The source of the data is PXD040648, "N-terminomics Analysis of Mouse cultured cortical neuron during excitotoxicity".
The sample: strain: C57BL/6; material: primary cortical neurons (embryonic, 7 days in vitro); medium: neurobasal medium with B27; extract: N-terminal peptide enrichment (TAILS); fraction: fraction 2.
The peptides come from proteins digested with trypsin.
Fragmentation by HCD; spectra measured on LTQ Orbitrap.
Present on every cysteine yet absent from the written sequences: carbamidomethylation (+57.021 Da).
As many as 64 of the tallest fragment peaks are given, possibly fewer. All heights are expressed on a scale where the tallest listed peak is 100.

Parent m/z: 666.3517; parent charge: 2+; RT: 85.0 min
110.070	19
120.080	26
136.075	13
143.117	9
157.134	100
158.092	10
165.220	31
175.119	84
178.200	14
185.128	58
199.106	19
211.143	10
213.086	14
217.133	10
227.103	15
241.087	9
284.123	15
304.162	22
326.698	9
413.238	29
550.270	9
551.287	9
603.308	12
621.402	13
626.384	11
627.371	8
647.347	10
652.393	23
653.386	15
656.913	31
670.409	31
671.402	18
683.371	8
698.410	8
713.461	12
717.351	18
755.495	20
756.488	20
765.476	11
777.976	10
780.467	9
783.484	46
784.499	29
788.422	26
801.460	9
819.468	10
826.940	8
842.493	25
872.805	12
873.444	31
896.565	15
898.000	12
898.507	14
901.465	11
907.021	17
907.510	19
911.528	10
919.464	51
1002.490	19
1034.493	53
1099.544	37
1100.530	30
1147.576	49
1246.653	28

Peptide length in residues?
12 amino acid residues.

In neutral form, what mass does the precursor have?
It comes to 1330.689 Da, via (m/z − 1.00728) × 2.

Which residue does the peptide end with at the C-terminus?
It is arginine (R).

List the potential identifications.
(me2)-GVIDMGNSLIER (90%)

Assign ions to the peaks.
157.134 [a2] | 158.092 [y1-NH3] | 175.119 [y1] | 185.128 [b2] | 304.162 [y2] | 413.238 [b4] | 788.422 [y7] | 901.465 [y8-H2O] | 919.464 [y8] | 1034.493 [y9] | 1147.576 [y10] | 1246.653 [y11]

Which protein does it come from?
Spectrin alpha chain, non-erythrocytic 1 (Sptan1, P16546), residues 1608 to 1619.

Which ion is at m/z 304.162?
The peak at m/z 304.162 is assigned to y2, which represents the last 2 residues (ER), charge 1+.

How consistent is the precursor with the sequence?
The calculated m/z equals 666.3530; accordingly, the error equals -2.0 ppm.

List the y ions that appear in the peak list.
y1, y2, y7, y8, y9, y10 and y11.